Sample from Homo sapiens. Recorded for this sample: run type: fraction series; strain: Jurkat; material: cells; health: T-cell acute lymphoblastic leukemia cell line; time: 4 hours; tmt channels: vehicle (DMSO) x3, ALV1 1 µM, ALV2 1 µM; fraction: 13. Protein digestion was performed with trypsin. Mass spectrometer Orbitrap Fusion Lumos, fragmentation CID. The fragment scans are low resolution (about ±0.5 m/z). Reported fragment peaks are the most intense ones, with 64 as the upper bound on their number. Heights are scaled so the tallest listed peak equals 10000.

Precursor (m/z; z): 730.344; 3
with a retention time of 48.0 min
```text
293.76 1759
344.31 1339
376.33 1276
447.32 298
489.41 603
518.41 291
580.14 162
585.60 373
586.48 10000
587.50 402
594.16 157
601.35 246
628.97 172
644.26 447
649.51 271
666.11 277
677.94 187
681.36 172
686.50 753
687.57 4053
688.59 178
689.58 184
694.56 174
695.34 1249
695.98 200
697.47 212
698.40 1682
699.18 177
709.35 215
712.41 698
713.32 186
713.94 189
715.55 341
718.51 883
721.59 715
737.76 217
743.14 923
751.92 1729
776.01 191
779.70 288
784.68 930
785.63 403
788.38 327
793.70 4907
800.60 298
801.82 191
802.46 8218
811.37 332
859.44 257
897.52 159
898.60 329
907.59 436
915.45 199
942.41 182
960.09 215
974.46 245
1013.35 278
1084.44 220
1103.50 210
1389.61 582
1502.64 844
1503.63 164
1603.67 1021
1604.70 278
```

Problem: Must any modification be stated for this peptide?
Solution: Yes. Modification list: a TMT 6/10/11-plex tag on K17.

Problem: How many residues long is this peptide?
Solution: A total of 17 residues.

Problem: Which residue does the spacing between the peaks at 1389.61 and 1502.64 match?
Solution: Subtraction gives 113.03, which matches the residue mass of leucine or isoleucine (L/I) (113.08).

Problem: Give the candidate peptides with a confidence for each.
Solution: DHANYEEDENGDITPIK[TMT6plex] (0.99)

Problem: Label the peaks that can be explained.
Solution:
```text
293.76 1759 [y3(2+)]
344.31 1339 [y4(2+)]
376.33 1276 [y1]
447.32 298 [?]
489.41 603 [y2]
518.41 291 [?]
580.14 162 [?]
585.60 373 [?]
586.48 10000 [y3]
587.50 402 [y3 13C]
594.16 157 [?]
601.35 246 [b5]
628.97 172 [?]
644.26 447 [?]
649.51 271 [?]
666.11 277 [y10(2+)]
677.94 187 [?]
681.36 172 [?]
686.50 753 [?]
687.57 4053 [y4]
688.59 178 [y4 13C]
689.58 184 [?]
694.56 174 [?]
695.34 1249 [b12(2+)]
695.98 200 [?]
697.47 212 [?]
698.40 1682 [?]
699.18 177 [?]
709.35 215 [?]
712.41 698 [b6-H2O]
713.32 186 [?]
713.94 189 [?]
715.55 341 [?]
718.51 883 [?]
721.59 715 [y11-H2O(2+)]
737.76 217 [?]
743.14 923 [b13-H2O(2+) or b13-NH3(2+)]
751.92 1729 [b13(2+)]
776.01 191 [?]
779.70 288 [?]
784.68 930 [?]
785.63 403 [?]
788.38 327 [?]
793.70 4907 [b14-H2O(2+)]
800.60 298 [y5]
801.82 191 [?]
802.46 8218 [b14(2+)]
811.37 332 [?]
859.44 257 [b7]
897.52 159 [?]
898.60 329 [?]
907.59 436 [b16(2+)]
915.45 199 [?]
942.41 182 [?]
960.09 215 [y15-H2O(2+)]
974.46 245 [b8]
1013.35 278 [?]
1084.44 220 [?]
1103.50 210 [b9]
1389.61 582 [b12]
1502.64 844 [b13]
1503.63 164 [b13 13C]
1603.67 1021 [b14]
1604.70 278 [b14 13C]
```

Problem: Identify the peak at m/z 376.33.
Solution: m/z 376.33, ion y1, the last residue (K), charge 1+.

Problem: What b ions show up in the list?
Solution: b5, b7, b8, b9, b12, b13, b14 and b16.

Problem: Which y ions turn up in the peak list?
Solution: y1, y2, y3, y4, y5 and y10.

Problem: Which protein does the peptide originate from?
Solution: M-phase phosphoprotein 6 (MPHOSPH6, Q99547), residues 134 to 150.